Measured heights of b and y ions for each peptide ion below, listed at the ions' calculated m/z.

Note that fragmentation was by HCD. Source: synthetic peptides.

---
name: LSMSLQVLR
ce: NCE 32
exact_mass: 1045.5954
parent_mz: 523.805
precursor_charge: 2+
mz: [175.119, 201.123, 288.203, 314.711, 332.164, 387.271, 419.196, 423.747, 515.330, 628.414, 715.446, 846.487, 933.519]
relInt: [15, 40, 10, 3, 2, 16, 4, 6, 40, 35, 100, 77, 67]
ann: ["y1", "b2", "y2", "y5^2", "b3", "y3", "b4", "y7^2", "y4", "y5", "y6", "y7", "y8"]

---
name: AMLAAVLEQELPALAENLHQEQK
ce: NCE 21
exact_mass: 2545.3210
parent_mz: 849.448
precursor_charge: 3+
mz: [203.085, 275.171, 316.169, 387.206, 404.214, 458.243, 532.273, 548.773, 557.312, 605.315, 669.331, 670.396, 689.360, 745.902, 782.416, 799.438, 810.423, 874.452, 927.497, 938.974, 995.516, 1025.501, 1045.050, 1056.539, 1072.064, 1080.568, 1096.538, 1116.087, 1169.623, 1172.629, 1377.712]
relInt: [24, 2, 30, 26, 1, 38, 2, 1, 51, 1, 2, 21, 18, 15, 33, 11, 21, 33, 4, 72, 100, 2, 57, 4, 2, 41, 2, 27, 2, 10, 6]
ann: ["b2", "y2", "b3", "b4", "y3", "b5", "y4", "y9^2", "b6", "y10^2", "y5", "b7", "y12^2", "y13^2", "y6", "b8", "y14^2", "y15^2", "b9", "y16^2", "y17^2", "y8", "y18^2", "b10", "b20^2", "y19^2", "y9", "y20^2", "b11", "y21^2", "y12"]

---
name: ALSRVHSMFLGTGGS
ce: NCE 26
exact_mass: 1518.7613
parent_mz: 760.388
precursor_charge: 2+
mz: [163.071, 220.093, 321.140, 376.214, 378.162, 428.262, 441.734, 491.246, 515.269, 527.330, 571.811, 600.321, 638.314, 650.845, 664.389, 668.327, 679.356, 707.867, 769.355, 856.387, 882.461, 993.446, 1029.530, 1142.614, 1199.635]
relInt: [5, 6, 14, 5, 35, 8, 16, 27, 68, 13, 42, 53, 20, 51, 37, 9, 36, 100, 7, 5, 27, 9, 38, 51, 14]
ann: ["y2", "y3", "y4", "b7^2", "y5", "b4", "b8^2", "y6", "b9^2", "b5", "b10^2", "b11^2", "y7", "b12^2", "b6", "y13^2", "b13^2", "b14^2", "y8", "y9", "b8", "y10", "b9", "b10", "b11"]

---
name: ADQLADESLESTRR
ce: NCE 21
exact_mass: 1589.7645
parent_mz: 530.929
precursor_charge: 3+
mz: [187.071, 315.130, 424.733, 428.214, 489.254, 499.251, 546.768, 582.286, 638.828, 702.857, 760.371]
relInt: [17, 23, 2, 9, 6, 3, 25, 100, 60, 33, 7]
ann: ["b2", "b3", "y7^2", "b4", "y8^2", "b5", "y9^2", "y10^2", "y11^2", "y12^2", "y13^2"]

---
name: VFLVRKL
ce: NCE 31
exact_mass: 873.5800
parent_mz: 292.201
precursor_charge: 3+
mz: [132.102, 258.187, 260.197, 314.729, 388.263, 416.298, 515.366, 628.450]
relInt: [2, 4, 6, 11, 3, 15, 100, 47]
ann: ["y1", "y4^2", "y2", "y5^2", "y6^2", "y3", "y4", "y5"]

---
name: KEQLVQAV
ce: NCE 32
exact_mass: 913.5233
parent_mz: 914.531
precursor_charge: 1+
mz: [258.145, 386.203, 499.287, 598.356, 726.414, 797.452]
relInt: [34, 37, 78, 100, 57, 33]
ann: ["b2", "b3", "b4", "b5", "b6", "b7"]

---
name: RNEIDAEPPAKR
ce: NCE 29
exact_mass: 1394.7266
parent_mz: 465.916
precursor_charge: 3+
mz: [175.119, 236.156, 257.143, 271.151, 284.682, 314.656, 350.175, 374.251, 384.722, 400.194, 471.304, 513.278, 568.357, 628.305, 697.399, 699.342, 768.436, 828.385, 883.463]
relInt: [7, 8, 2, 1, 100, 5, 3, 4, 2, 15, 54, 9, 93, 55, 4, 49, 2, 56, 2]
ann: ["y1", "y4^2", "b4^2", "b2", "y5^2", "b5^2", "b6^2", "y3", "y7^2", "b3", "y4", "b4", "y5", "b5", "y6", "b6", "y7", "b7", "y8"]

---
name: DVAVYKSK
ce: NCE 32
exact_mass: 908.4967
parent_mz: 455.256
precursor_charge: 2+
mz: [147.113, 215.103, 234.145, 286.140, 312.689, 348.208, 362.240, 385.208, 397.742, 525.303, 624.372, 695.409, 763.398]
relInt: [54, 67, 46, 30, 3, 9, 23, 3, 3, 100, 64, 100, 1]
ann: ["y1", "b2", "y2", "b3", "y5^2", "y6^2", "y3", "b4", "y7^2", "y4", "y5", "y6", "b7"]

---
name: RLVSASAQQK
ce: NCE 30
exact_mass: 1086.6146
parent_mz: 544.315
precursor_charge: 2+
mz: [147.113, 275.171, 343.203, 369.261, 403.230, 407.233, 456.293, 471.262, 474.267, 527.330, 561.299, 614.362, 685.399, 719.368, 813.458, 931.521, 941.516]
relInt: [31, 30, 10, 9, 4, 10, 57, 8, 6, 12, 8, 27, 51, 8, 100, 6, 43]
ann: ["y1", "y2", "b7^2", "b3", "y3", "b8^2", "b4", "b9^2", "y4", "b5", "y5", "b6", "b7", "y7", "b8", "y9", "b9"]

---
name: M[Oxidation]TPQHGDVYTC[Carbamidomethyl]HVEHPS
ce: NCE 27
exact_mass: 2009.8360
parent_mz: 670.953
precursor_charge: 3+
mz: [203.103, 249.090, 340.162, 353.169, 392.158, 433.185, 441.692, 469.204, 474.202, 483.709, 523.224, 565.240, 568.273, 611.261, 614.774, 668.282, 672.288, 700.799, 705.331, 722.293, 769.328, 771.827, 783.309, 833.357, 836.348, 865.362, 881.884, 882.377, 904.878, 932.408, 966.410, 1045.441, 1129.473, 1306.519]
relInt: [100, 24, 7, 7, 2, 5, 1, 7, 2, 6, 2, 6, 8, 3, 7, 6, 1, 7, 11, 7, 22, 6, 7, 2, 17, 9, 39, 49, 21, 2, 7, 3, 4, 2]
ann: ["y2", "b2", "y3", "y6^2", "b7^2", "y7^2", "b8^2", "y4", "b4", "y8^2", "b9^2", "y9^2", "y5", "b5", "y10^2", "b6", "y11^2", "y12^2", "y6", "b12^2", "y13^2", "b13^2", "b7", "y14^2", "b14^2", "y7", "y15^2", "b8", "b15^2", "y16^2", "y8", "b9", "y9", "b11"]

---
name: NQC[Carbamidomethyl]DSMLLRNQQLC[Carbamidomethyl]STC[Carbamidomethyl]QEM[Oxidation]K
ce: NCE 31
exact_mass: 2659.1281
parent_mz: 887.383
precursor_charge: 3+
mz: [147.113, 243.109, 294.148, 403.139, 423.191, 530.199, 551.249, 711.280, 812.328, 849.871, 899.360, 906.414, 962.956, 1059.390, 1071.992, 1118.508, 1119.480, 1129.505, 1172.474, 1209.521, 1232.551, 1360.610]
relInt: [25, 100, 43, 27, 16, 9, 18, 20, 16, 16, 32, 23, 18, 39, 16, 16, 14, 16, 20, 20, 11, 20]
ann: ["y1", "b2", "y2", "b3", "y3", "y8^2", "y4", "y5", "y6", "y13^2", "y7", "y14^2", "y15^2", "y8", "y17^2", "b9", "b18^2", "y18^2", "y9", "y19^2", "b10", "b11"]